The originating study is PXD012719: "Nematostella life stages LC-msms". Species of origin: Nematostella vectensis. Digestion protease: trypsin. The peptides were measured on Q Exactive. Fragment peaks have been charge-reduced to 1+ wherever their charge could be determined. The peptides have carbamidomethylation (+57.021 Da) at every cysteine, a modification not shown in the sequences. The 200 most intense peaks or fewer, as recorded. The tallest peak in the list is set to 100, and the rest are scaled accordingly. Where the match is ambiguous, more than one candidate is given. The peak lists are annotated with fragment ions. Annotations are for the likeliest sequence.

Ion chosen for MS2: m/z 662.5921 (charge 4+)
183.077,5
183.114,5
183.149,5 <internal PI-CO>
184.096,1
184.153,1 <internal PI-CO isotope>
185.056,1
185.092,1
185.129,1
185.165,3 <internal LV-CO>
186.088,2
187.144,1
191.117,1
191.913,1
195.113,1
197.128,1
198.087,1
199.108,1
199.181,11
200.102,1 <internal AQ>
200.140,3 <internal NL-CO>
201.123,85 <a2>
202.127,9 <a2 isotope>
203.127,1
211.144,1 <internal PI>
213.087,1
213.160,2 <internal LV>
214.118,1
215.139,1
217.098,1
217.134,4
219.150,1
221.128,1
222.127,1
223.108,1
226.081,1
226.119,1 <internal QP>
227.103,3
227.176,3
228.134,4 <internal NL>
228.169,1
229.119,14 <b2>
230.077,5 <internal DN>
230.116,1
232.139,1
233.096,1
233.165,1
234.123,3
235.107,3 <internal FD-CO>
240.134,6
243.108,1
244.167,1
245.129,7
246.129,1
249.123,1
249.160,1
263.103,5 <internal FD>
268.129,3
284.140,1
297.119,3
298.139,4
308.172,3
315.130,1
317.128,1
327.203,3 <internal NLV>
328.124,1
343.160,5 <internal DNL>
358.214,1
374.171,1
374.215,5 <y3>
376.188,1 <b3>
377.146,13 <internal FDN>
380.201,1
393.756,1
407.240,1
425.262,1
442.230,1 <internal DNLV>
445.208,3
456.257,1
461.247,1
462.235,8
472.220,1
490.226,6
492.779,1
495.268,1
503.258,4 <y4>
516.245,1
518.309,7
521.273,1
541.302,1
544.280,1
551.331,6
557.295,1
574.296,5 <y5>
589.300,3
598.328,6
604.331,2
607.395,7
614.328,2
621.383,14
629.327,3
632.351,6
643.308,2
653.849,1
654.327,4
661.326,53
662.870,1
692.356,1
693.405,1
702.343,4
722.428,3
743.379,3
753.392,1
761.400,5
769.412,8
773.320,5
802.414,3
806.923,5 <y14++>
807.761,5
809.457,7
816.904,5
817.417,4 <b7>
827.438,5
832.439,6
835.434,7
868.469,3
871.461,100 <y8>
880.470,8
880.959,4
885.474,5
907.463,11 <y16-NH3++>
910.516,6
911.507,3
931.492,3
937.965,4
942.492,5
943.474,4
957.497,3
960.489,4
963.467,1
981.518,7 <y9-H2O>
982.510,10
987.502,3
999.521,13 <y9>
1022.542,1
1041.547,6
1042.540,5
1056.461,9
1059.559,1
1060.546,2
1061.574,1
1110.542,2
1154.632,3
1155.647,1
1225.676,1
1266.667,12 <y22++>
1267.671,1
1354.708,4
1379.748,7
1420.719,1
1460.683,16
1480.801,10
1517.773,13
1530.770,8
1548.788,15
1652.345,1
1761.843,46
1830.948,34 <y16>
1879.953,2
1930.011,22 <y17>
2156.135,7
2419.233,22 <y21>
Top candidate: DIFDNLVAFKENNKQPISAEAQR
Confidence: 0.99
PTMs: none | Elemental formula: C116H183N33O38 | Precursor mass error: -0.3 ppm